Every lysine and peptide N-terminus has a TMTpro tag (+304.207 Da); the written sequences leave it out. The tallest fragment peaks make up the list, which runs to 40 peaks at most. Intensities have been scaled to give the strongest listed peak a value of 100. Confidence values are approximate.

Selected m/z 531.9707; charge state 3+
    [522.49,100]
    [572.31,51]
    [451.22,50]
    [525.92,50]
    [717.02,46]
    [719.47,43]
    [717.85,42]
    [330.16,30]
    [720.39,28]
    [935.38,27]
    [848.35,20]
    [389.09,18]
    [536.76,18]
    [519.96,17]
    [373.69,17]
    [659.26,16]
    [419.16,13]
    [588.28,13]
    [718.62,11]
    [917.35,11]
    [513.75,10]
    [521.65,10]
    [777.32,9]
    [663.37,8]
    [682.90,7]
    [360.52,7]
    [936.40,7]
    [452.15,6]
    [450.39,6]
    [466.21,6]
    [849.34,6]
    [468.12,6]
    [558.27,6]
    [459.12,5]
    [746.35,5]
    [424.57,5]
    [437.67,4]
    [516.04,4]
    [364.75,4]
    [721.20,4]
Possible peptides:
- NPFGGASHAK, 0.99
Modified residues: only the fixed ones | Elemental formula: C59[13C]14H114N16[15N]4O19 | Calculated monoisotopic mass: 1592.8920 Da | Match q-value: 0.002 | Measured neutral mass: 1592.890 Da | Cleavage: one end was not made by the enzyme | Residues the ladder does not order: P2-F3
Explained peaks: 330.16 is y3 2+ | 373.69 is y4 2+ | 389.09 is b5 2+ | 419.16 is b1 | 424.57 is b6 2+ | 437.67 is y6 2+ | 451.22 is y1 | 452.15 is y1 iso1 | 459.12 is b7-H2O 2+ | 466.21 is y7 2+ | 468.12 is b7 2+ | 525.92 is parent-H2O 3+ | 536.76 is b8 2+ | 572.31 is b9 2+ | 588.28 is y9 2+ | 659.26 is y3 | 663.37 is b3 | 746.35 is y4 | 777.32 is b5 | 848.35 is b6 | 849.34 is b6 iso1 | 917.35 is b7-H2O | 935.38 is b7 | 936.40 is b7 iso1

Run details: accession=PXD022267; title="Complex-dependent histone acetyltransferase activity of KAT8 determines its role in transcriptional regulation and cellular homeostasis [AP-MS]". This one is from Homo sapiens. Experimental condition: strain: THP-1; material: cells, anti-FLAG immunoprecipitate; treatment: anti-FLAG pull-down; mixed bait: parental, FLAG-KANSL2, FLAG-KANSL3, FLAG-KAT8. For digestion, trypsin was used. The spectra come from Orbitrap Fusion Lumos, and fragmentation was by CID. The fragment scans are low resolution (about ±0.5 m/z).